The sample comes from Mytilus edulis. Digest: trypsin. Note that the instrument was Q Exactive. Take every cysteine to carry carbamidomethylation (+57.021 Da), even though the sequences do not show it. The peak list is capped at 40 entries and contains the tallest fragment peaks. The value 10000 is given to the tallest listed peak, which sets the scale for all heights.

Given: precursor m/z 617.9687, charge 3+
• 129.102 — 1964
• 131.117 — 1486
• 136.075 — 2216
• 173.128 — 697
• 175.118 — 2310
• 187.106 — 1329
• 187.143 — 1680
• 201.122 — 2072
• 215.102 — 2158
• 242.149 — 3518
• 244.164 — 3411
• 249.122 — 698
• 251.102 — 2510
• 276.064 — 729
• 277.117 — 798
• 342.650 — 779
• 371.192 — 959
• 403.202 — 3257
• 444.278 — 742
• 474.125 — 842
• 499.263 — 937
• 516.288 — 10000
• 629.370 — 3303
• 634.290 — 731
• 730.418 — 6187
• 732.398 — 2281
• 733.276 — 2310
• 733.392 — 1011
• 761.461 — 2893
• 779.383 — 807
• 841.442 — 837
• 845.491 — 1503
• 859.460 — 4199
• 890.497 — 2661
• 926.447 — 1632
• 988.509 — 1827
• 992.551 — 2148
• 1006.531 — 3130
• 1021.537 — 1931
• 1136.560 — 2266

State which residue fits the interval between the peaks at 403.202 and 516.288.
The gap is 113.086, which matches leucine or isoleucine (L/I), residue mass 113.084.

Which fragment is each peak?
y1 = 175.118; b2 = 242.149; int. FE-CO = 249.122; int. CD = 276.064; int. FE = 277.117; b3 = 371.192; y3 = 403.202; y4-NH3 = 499.263; y4 = 516.288; y5 = 629.370; y6 = 730.418; b6 = 733.276; y7-H2O = 841.442; y7 = 859.460; prec++ = 926.447; y8-H2O = 988.509; y8 = 1006.531

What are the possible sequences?
LQESCDIFETIINNR (0.99)

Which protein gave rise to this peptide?
GNA12 (MEDL_1089, A0A8S3PPU4), residues 249 to 263.

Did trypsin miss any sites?
No, none.